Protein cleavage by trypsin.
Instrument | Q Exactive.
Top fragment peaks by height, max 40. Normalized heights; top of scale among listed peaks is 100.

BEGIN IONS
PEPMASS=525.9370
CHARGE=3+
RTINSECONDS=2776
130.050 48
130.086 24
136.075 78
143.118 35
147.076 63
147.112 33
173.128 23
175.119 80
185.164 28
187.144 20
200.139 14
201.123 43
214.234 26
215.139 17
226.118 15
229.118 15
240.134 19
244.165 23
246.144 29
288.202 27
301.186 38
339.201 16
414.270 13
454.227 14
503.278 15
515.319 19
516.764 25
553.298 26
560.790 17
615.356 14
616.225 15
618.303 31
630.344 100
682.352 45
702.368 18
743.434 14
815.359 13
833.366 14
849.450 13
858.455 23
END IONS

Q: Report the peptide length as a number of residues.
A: 14 residues in total.

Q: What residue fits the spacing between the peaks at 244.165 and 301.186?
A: The residue matching the gap of 57.021 is glycine (G), residue mass 57.021.

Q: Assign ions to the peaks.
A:
m/z 147.112: y1
m/z 244.165: y2
m/z 301.186: y3
m/z 414.270: y4
m/z 515.319: y5
m/z 630.344: y6
m/z 743.434: y7
m/z 858.455: y8
m/z 833.366: b7
m/z 130.086: y1-17
m/z 240.134: b2-18
m/z 339.201: b3-18
m/z 454.227: b4-18
m/z 553.298: b5-18
m/z 815.359: b7-18

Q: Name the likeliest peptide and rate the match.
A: EKVDVM(ox)DLDTIGPK, very strong, 99%

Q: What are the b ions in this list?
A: b7.